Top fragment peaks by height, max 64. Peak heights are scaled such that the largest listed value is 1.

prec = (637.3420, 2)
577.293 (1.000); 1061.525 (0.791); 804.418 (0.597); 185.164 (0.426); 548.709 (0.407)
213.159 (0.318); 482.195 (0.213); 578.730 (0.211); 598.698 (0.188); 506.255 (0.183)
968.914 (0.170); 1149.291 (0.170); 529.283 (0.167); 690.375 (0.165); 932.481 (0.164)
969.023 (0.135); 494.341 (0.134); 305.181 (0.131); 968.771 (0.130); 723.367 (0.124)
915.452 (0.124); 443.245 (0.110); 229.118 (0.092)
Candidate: LVEQNIASNGTK
Confidence in the match: 99%
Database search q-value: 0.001 | Organism: Spironucleus salmonicida | Observed mass: 1272.669 Da
Assigned peaks:
- a2, 185.164
- b2, 213.159
- internal VE, 229.118
- y3, 305.181
- y5, 506.255
- y6, 577.293
- y7, 690.375
- y8, 804.418
- y9-NH3, 915.452
- y9, 932.481
- y10, 1061.525

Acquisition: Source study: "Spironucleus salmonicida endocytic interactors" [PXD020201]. Biological source: Spironucleus salmonicida. Recorded for this sample: extract: native anti-HA co-immunoprecipitation eluate. Digestion enzyme: trypsin. Spectrometer: Orbitrap Fusion Lumos.